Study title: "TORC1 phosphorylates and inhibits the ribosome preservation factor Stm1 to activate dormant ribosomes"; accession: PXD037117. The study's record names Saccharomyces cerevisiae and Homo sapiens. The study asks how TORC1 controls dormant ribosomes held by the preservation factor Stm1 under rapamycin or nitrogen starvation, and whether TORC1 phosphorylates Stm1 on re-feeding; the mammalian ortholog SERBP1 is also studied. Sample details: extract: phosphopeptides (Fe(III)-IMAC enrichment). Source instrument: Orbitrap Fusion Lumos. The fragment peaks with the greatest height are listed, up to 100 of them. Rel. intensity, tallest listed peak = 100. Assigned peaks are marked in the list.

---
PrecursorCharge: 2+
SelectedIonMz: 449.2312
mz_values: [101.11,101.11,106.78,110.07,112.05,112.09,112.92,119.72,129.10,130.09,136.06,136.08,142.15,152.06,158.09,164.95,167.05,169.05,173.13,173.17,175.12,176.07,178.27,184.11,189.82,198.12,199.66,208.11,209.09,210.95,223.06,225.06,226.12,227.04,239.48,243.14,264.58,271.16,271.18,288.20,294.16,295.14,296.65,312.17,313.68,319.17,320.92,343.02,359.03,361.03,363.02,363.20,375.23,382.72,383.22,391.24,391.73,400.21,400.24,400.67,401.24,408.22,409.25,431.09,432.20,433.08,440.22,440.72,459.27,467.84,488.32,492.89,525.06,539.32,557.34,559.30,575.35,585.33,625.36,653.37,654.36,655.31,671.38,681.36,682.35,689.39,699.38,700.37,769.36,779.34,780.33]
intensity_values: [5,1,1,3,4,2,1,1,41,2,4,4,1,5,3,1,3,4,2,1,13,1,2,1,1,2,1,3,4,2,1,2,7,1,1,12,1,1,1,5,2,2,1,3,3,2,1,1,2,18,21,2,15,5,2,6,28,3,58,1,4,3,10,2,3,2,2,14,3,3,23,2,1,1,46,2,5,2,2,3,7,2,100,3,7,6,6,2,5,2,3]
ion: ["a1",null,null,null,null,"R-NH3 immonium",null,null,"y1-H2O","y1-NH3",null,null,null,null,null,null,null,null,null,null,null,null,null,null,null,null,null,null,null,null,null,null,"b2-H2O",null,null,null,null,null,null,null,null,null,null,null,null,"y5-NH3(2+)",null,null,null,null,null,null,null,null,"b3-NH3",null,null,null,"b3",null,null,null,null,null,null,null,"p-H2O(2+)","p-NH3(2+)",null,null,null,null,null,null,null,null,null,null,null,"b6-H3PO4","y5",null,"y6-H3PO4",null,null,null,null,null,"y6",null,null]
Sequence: KDRS(+79.97)AIK (0.99)
Modified residues: phosphorylation on S4
Elemental formula: C34H65N12O14P
Precursor error: -0.3 ppm
Explained intensity: 41%
Neutral mass: 896.448 Da
Stretches of unproven order: S4-K7